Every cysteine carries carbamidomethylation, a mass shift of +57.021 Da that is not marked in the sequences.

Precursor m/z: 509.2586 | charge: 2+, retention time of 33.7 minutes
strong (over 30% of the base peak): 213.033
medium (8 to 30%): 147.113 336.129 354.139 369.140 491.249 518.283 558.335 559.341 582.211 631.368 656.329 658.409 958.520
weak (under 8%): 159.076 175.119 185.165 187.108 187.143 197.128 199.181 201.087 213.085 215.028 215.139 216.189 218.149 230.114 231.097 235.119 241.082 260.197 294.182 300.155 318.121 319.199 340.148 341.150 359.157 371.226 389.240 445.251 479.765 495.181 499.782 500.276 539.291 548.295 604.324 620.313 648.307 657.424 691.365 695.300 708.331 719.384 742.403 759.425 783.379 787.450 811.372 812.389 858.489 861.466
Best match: EEQIEELK
How sure: 0.99
Modified residues: none | Error: +0.0 ppm | Bonds covered: 6 of 7 | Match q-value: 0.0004 | Stretches of unproven order: none
Annotated peaks:
y1	147.11
a2	231.10
b2-H2O	241.08
y2	260.20
a3	359.16
b3-H2O	369.14
y3-H2O	371.23
y3	389.24
y4-H2O	500.28
y4	518.28
y5	631.37
y6-NH3	742.40
y6	759.43

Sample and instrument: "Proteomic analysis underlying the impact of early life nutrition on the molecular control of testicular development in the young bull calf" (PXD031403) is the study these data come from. This one is from Bos taurus. Experimental condition: material: testes parenchyma. Proteins were cut into peptides with trypsin. Recorded with HCD fragmentation (instrument: Q Exactive).